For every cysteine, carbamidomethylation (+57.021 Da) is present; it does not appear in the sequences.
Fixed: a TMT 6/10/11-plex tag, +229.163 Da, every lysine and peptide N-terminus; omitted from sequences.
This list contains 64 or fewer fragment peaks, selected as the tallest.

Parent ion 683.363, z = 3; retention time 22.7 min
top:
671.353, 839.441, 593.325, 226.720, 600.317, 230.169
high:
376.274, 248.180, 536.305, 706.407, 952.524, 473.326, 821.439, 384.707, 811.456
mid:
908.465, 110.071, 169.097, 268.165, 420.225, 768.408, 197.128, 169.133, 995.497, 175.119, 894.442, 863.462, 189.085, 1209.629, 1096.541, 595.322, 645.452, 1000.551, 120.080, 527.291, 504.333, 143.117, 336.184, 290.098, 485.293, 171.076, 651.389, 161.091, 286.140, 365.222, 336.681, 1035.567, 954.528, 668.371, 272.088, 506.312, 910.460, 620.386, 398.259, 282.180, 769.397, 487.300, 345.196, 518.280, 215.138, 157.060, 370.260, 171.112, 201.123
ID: PASDAPAITSSDLGCK
Certainty: confident, 99%
Runners-up: none
Elemental formula: C81[13C]8H148N20[15N]2O30S; Calculated monoisotopic mass: 2047.0662 Da; Bond coverage: 14 of 15
Fragment ions:
| m/z | ion |
|---|---|
| 143.117 | int(LG-CO) |
| 161.091 | int(TS-CO) |
| 169.097 | int(AP) |
| 171.076 | int(TS-H2O) |
| 171.112 | int(LG) |
| 189.085 | int(TS) |
| 197.128 | int(IT-H2O) |
| 215.138 | int(IT) |
| 230.169 | whole tag |
| 272.088 | int(SSD-H2O) |
| 282.180 | int(PAI) |
| 286.140 | int(DLG) |
| 290.098 | int(SSD) |
| 345.196 | y4-NH3^2 |
| 370.260 | a2 |
| 376.274 | y1 |
| 398.259 | b2 |
| 485.293 | b3 |
| 536.305 | y2 |
| 593.325 | y3 |
| 600.317 | b4 |
| 671.353 | b5 |
| 706.407 | y4 |
| 768.408 | b6 |
| 811.456 | a7 |
| 821.439 | y5 |
| 839.441 | b7 |
| 908.465 | y6 |
| 952.524 | b8 |
| 995.497 | y7 |
| 1035.567 | b9-H2O |
| 1096.541 | y8 |
| 1209.629 | y9 |

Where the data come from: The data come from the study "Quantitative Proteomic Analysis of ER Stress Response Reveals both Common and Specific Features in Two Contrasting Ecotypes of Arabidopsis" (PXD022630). Species sampled: Arabidopsis thaliana. Whole 9-day-old seedlings treated 12 h with 5 µg/mL tunicamycin or untreated; urea lysis, TCA precipitation, trypsin digestion, TMT labelling, high-pH reverse-phase fractionation, nanoLC-MS/MS on Q Exactive Plus. Protease: trypsin. Fragmentation technique: HCD.